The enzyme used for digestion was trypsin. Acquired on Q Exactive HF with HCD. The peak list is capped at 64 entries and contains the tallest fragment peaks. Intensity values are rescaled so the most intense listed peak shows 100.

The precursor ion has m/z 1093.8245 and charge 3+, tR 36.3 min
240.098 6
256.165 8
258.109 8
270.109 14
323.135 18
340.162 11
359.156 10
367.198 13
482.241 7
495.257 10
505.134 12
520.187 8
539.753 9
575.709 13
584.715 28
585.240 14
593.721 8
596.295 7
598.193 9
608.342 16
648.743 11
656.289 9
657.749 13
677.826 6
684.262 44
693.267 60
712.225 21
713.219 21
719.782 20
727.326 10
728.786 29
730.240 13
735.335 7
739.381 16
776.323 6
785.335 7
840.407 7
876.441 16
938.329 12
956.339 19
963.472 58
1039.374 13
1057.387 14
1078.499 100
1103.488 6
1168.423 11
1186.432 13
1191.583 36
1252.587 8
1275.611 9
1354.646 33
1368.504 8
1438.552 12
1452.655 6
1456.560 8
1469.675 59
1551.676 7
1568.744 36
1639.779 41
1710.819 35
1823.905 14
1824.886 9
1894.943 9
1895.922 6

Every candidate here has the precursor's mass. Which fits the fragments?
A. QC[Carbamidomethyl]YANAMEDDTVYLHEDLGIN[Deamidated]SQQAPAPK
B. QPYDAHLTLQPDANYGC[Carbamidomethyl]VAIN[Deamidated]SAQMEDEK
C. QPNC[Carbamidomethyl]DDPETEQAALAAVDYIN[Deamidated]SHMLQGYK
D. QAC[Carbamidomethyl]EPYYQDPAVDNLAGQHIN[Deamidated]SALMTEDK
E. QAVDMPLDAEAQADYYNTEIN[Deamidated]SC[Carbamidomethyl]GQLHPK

Best fit: C
The b and y ion matches total 0 for A, 0 for B, 27 for C, 0 for D and 0 for E.

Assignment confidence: very high
Annotation: y9 (1078.499) | y12 (1469.675) | y8 (963.472) | y14 (1639.779) | y10 (1191.583) | y13 (1568.744) | y15 (1710.819) | y11 (1354.646) | b6-NH3 (713.219) | b8 (956.339) | b3-NH3 (323.135) | y6 (739.381) | y7 (876.441) | y5 (608.342) | y16 (1823.905) | b9 (1057.387) | b6 (730.240) | b9-H2O (1039.374) | b10 (1186.432) | y3 (367.198) | b8-H2O (938.329) | int. NC[Carbamidomethyl]DD (505.134) | b13-H2O (1438.552) | b10-H2O (1168.423) | b3 (340.162) | int. TEQ (359.156) | y4 (495.257) | y17 (1894.943) | y23 2+ (1275.611) | y9 2+ (539.753) | b5-NH3 (598.193) | int. PETEQA (656.289) | b12-NH3 (1368.504) | int. AAL (256.165) | int. EQ (258.109) | b13 (1456.560) | y8 2+ (482.241) | y10 2+ (596.295) | y12 2+ (735.335) | int. EQ-H2O (240.098) | y12-NH3 (1452.655) | y11 2+ (677.826)